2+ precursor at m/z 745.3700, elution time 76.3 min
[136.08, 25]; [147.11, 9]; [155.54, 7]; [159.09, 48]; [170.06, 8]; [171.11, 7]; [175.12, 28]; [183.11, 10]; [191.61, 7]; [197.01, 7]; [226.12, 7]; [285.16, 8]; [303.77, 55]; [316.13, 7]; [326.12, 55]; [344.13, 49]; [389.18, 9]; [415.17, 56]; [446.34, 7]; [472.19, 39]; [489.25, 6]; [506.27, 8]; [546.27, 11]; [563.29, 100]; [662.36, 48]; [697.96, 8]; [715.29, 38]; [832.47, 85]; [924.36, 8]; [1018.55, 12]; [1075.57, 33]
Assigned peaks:
imm. Y 136.08
imm. W 159.09
int(VA) 171.11
y1 175.12
a3 316.13
b3-H2O 326.12
b3 344.13
int(GPYA) 389.18
b4 415.17
b5 472.19
y4-NH3 489.25
y4 506.27
y5-NH3 546.27
y5 563.29
y6 662.36
b7 715.29
y8 832.47
y9 1018.55
y10 1075.57
Proposed peptides:
1. C(+39.99)TVAGWGLVGPYAR | favoured
Measured neutral mass: 1488.725 Da

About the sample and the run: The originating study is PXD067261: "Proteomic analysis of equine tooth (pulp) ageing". Organism of origin: Equus caballus. Recorded for this sample: material: dental pulp of cheek tooth; extract: guanidine hydrochloride extract. The proteins were cleaved with trypsin. Acquisition instrument: Q Exactive HF.